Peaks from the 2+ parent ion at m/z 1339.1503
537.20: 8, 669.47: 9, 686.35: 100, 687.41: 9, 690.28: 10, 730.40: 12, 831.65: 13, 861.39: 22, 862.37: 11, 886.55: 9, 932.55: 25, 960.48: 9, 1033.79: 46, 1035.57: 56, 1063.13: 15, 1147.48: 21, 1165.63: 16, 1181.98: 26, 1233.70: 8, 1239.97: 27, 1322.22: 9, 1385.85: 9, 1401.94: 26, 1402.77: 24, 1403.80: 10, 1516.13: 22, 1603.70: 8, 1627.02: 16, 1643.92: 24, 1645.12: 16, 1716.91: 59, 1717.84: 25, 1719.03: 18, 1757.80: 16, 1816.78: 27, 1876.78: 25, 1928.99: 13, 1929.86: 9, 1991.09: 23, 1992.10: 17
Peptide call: AEGYEVVLVNSNPASIMTDPEVADR via the M+1 peak
How sure: 75%
Close rivals: AEGYEVVLVNSN(+0.98)PASIMTDPEVADR, probability 10%
Either deamidation, or the instrument picked a heavier isotope.
Observed mass: 2676.286 Da (M+1 peak)
Fragment annotation, assuming the first:
686.35 y6+
1033.79 y9+
1233.70 y11+
1401.94 y13+
1716.91 y16+
1928.99 y18+
861.39 b8+
960.48 b9+
1643.92 b16+
1991.09 b19+
669.47 y6-NH3+
730.40 b7-H2O+
1627.02 b16-NH3+
932.55 a9+
687.41 y6+ M+1
862.37 b8+ M+1
1402.77 y13+ M+1
1645.12 b16+ M+1
1717.84 y16+ M+1
1929.86 y18+ M+1
1992.10 b19+ M+1

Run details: Taxon: Granulicella sp. Recorded for this sample: strain: WH15; genome: CP042596; material: cells (cytosolic protein extract); time: day 4 of growth; medium: PSYL5 medium. Proteolysis was carried out with trypsin. Mass spectrometer: LTQ Orbitrap Velos. Fragmentation method: CID. Fragment masses are of low resolution, good to about 0.5 m/z.